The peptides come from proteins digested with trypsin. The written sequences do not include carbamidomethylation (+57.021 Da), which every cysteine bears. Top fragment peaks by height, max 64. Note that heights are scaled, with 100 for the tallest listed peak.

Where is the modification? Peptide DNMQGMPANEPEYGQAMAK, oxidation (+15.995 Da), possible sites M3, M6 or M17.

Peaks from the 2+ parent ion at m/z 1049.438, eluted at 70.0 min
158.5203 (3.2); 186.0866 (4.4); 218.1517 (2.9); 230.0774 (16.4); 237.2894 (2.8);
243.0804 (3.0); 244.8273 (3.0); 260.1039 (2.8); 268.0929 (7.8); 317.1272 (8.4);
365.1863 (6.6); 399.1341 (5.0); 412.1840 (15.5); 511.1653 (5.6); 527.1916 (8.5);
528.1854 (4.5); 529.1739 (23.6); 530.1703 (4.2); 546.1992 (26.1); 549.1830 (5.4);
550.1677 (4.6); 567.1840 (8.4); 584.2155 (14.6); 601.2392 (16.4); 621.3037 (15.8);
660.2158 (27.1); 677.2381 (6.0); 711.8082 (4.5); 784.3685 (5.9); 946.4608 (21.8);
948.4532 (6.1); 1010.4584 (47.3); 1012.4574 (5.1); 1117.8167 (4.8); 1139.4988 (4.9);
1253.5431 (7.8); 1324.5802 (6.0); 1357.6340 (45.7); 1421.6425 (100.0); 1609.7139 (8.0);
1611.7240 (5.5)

Agreement with y6 at 621.3037, y9 at 1010.4584 and y13 at 1421.6425 is found for M17 but not for M6. Evidence: b5 at 546.1992, y9 at 1010.4584 and y13 at 1421.6425. Fits M17. Does not fit M3. The modification lies on M17, hence DNMQGMPANEPEYGQAM(ox)AK.

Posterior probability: 0.99
Annotated peaks: internal QG = 186.0866, y2 = 218.1517, b2 = 230.0774, internal MQG = 317.1272, y3 = 365.1863, internal PANE = 412.1840, b5-H2O = 528.1854, b5-NH3 = 529.1739, b5 = 546.1992, y6 = 621.3037, b6-NH3 = 660.2158, b6 = 677.2381, y7 = 784.3685, y9-CH4SO = 946.4608, y9 = 1010.4584, y10 = 1139.4988, y11 = 1253.5431, y12 = 1324.5802, y13-CH4SO = 1357.6340, y13 = 1421.6425, y15 = 1609.7139